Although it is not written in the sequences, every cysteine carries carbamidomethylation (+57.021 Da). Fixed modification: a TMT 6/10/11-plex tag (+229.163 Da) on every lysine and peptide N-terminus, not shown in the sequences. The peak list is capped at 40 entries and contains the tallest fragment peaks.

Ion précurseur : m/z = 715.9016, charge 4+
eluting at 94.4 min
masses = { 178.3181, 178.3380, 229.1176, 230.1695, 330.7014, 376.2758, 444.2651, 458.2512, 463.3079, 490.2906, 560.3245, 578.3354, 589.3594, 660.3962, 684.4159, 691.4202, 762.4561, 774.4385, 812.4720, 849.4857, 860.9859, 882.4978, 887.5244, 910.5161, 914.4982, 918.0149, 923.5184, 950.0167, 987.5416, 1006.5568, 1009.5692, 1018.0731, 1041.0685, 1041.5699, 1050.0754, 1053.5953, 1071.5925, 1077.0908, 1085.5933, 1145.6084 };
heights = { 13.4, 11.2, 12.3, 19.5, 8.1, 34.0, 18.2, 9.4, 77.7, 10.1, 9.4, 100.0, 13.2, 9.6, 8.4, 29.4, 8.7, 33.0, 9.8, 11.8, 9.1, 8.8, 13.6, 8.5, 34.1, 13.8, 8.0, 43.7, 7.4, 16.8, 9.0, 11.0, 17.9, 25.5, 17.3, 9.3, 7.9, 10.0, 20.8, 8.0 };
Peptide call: IM[Oxidation]VANIEEVLQRGEALSALDSK
Assignment confidence: 0.99
PTMs: oxidation on M2 | Chemical formula: C118[13C]8H216N30[15N]2O40S | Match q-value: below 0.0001 | Species: Homo sapiens | Observed mass: 2859.577 Da | Order taken from the database: I1-M2, V9-E14
Fragment ions: 578.3354 -> y3 | 463.3079 -> y2 | 950.0167 -> b15(2+) | 914.4982 -> b14(2+) | 376.2758 -> y1 | 774.4385 -> b5 | 691.4202 -> y4 | 1041.5699 -> b17-NH3(2+) | 1085.5933 -> b18(2+) | 230.1695 -> cleaved tag | 1041.0685 -> b17-H2O(2+) | 1050.0754 -> b17(2+) | 1006.5568 -> b16(2+) | 887.5244 -> b6 | 589.3594 -> b3 | 229.1176 -> internal EV | 849.4857 -> y6 | 490.2906 -> b2 | 660.3962 -> b4 | 560.3245 -> y3-H2O | 762.4561 -> y5 | 1145.6084 -> b8 | 987.5416 -> y16(2+)

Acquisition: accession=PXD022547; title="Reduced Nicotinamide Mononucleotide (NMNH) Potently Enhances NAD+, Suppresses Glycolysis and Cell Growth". The analysed material came from Homo sapiens. Sample conditions: material: cultured cells. Digestion of the proteins employed trypsin. The spectra come from Orbitrap Fusion Lumos, and fragmentation was by HCD.